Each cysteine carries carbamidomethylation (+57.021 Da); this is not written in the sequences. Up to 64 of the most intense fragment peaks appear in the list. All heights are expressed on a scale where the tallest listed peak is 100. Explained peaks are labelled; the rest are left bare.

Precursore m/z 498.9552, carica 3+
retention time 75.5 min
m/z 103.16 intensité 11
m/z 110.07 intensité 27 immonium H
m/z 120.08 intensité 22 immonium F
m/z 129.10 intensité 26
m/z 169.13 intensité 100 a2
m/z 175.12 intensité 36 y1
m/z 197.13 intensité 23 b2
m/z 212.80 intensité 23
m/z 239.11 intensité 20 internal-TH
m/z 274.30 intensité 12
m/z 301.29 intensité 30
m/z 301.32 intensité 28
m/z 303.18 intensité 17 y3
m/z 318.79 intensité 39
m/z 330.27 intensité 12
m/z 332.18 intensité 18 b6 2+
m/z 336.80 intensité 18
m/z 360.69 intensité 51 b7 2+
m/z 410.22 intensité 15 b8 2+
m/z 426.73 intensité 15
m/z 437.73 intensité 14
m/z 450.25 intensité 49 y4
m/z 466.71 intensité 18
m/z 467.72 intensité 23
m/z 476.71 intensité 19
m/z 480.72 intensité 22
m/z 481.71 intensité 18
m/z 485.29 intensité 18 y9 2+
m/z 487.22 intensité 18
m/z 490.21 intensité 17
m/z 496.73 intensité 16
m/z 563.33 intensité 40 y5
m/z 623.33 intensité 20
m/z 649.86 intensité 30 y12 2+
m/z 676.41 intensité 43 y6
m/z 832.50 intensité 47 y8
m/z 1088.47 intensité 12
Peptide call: PVLDTHGVIIFGAR
Estimated confidence: 99%
Modifications: none
Calculated monoisotopic mass: 1493.8354 Da
Intensity explained: 58%
Bonds covered: 9 of 13
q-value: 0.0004
Order taken from the database: P1-V2, L3-T5, G12-A13

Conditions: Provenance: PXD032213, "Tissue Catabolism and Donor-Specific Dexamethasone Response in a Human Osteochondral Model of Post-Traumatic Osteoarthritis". The specimen is from Homo sapiens. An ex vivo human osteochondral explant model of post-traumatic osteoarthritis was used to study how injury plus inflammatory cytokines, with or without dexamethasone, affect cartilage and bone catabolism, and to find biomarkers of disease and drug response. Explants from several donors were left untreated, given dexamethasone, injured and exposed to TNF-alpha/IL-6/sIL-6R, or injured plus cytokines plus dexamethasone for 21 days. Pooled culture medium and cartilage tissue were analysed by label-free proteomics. The sample: material: articular cartilage; clinical group: normal (Collins grade 0-1); treatment: no treatment; time: 21 days culture; medium: low-glucose phenol red-free DMEM. Digestion enzyme: trypsin. Instrument: Q Exactive HF-X (fragmentation by HCD).